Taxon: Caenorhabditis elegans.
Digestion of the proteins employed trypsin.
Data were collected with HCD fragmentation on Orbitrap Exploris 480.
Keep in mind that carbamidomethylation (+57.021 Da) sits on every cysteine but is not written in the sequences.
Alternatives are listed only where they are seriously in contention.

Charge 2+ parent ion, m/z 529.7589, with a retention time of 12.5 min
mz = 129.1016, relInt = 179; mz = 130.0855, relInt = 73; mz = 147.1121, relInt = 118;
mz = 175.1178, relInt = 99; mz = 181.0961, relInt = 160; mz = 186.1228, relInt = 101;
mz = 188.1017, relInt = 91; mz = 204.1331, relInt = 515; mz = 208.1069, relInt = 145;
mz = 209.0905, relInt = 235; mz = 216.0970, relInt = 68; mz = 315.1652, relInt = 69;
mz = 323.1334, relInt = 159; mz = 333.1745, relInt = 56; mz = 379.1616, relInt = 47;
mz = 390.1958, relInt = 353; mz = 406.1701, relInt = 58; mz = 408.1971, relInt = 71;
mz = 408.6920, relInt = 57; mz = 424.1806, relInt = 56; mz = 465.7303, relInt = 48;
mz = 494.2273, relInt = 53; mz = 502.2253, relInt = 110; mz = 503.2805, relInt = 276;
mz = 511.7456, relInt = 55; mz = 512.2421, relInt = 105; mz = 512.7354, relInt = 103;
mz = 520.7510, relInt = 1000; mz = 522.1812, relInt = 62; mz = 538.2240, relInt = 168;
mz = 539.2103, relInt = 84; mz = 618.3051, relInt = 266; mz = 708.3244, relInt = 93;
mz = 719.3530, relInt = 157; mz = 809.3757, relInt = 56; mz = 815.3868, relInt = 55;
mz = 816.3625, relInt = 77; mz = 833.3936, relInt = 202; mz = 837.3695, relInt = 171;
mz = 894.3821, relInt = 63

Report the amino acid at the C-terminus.
Lysine, written K.

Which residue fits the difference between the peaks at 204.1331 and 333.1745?
Taking the difference yields 129.0414, in agreement with glutamate (E), residue mass 129.0426.

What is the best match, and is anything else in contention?
QPNTDLGEGK - 0.99

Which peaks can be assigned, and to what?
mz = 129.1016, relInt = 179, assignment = y1-H2O; mz = 130.0855, relInt = 73, assignment = y1-NH3; mz = 147.1121, relInt = 118, assignment = y1;
mz = 175.1178, relInt = 99, assignment = ?; mz = 181.0961, relInt = 160, assignment = ?; mz = 186.1228, relInt = 101, assignment = y2-H2O;
mz = 188.1017, relInt = 91, assignment = int(NT-CO); mz = 204.1331, relInt = 515, assignment = y2; mz = 208.1069, relInt = 145, assignment = b2-H2O;
mz = 209.0905, relInt = 235, assignment = b2-NH3; mz = 216.0970, relInt = 68, assignment = int(NT); mz = 315.1652, relInt = 69, assignment = y3-H2O;
mz = 323.1334, relInt = 159, assignment = b3-NH3; mz = 333.1745, relInt = 56, assignment = y3; mz = 379.1616, relInt = 47, assignment = ?;
mz = 390.1958, relInt = 353, assignment = y4; mz = 406.1701, relInt = 58, assignment = ?; mz = 408.1971, relInt = 71, assignment = y8-H2O^2+;
mz = 408.6920, relInt = 57, assignment = y8-NH3^2+; mz = 424.1806, relInt = 56, assignment = b4-NH3; mz = 465.7303, relInt = 48, assignment = y9^2+;
mz = 494.2273, relInt = 53, assignment = ?; mz = 502.2253, relInt = 110, assignment = ?; mz = 503.2805, relInt = 276, assignment = y5;
mz = 511.7456, relInt = 55, assignment = ?; mz = 512.2421, relInt = 105, assignment = ?; mz = 512.7354, relInt = 103, assignment = ?;
mz = 520.7510, relInt = 1000, assignment = precursor-H2O^2+; mz = 522.1812, relInt = 62, assignment = ?; mz = 538.2240, relInt = 168, assignment = b5-H2O;
mz = 539.2103, relInt = 84, assignment = b5-NH3; mz = 618.3051, relInt = 266, assignment = y6; mz = 708.3244, relInt = 93, assignment = b7-H2O;
mz = 719.3530, relInt = 157, assignment = y7; mz = 809.3757, relInt = 56, assignment = ?; mz = 815.3868, relInt = 55, assignment = y8-H2O;
mz = 816.3625, relInt = 77, assignment = y8-NH3; mz = 833.3936, relInt = 202, assignment = y8; mz = 837.3695, relInt = 171, assignment = b8-H2O;
mz = 894.3821, relInt = 63, assignment = b9-H2O

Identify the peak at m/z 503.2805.
The peak at m/z 503.2805 is the ion y5, which here means the last 5 residues (LGEGK), charge 1+.

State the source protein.
Probable arginine kinase F46H5.3 (F46H5.3, Q10454), residues 137 to 146.

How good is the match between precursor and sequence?
m/z calculated: 529.7593. Resulting error: -0.7 ppm.